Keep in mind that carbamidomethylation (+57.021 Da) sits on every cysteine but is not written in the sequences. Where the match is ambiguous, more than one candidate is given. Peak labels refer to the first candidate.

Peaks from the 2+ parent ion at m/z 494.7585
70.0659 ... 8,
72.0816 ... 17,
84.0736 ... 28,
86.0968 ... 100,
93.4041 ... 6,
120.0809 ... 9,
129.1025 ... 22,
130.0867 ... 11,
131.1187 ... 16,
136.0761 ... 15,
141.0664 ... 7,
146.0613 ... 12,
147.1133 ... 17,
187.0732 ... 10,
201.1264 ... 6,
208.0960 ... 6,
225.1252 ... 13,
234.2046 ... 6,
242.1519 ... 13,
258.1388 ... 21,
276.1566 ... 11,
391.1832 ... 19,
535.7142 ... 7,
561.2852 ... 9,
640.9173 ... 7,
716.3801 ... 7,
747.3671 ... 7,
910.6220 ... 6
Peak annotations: 147.11: y1; 276.16: y2; 391.18: y3; 561.29: y5; 747.37: y6; 242.15: b2; 129.10: y1-H2O; 130.09: y1-NH3; 225.13: b2-NH3; 72.08: imm V; 86.10: imm L/I
ID: IQWAVDEK (very high, 99%)
Mods: none
Monoisotopic mass: 987.5025 Da
Mass error: -0.1 ppm
Explained intensity: 57%
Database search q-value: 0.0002
Protein: DEAD-box ATP-dependent RNA helicase CshB (cshB, A0A0H2ZPR8)
Organism: Streptococcus pneumoniae
Order not fixed by the main ion series: I1-Q2, A4-V5

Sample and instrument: The study covers Streptococcus pneumoniae TIGR4 and Streptococcus pneumoniae D39. Conditions of this sample: strain: TIGR4; genotype: wild type; material: cell lysate; extract: size-exclusion fractions 4-5, >10 kDa, SDS-PAGE band. The peptides come from proteins digested with trypsin. Source instrument: Q Exactive HF.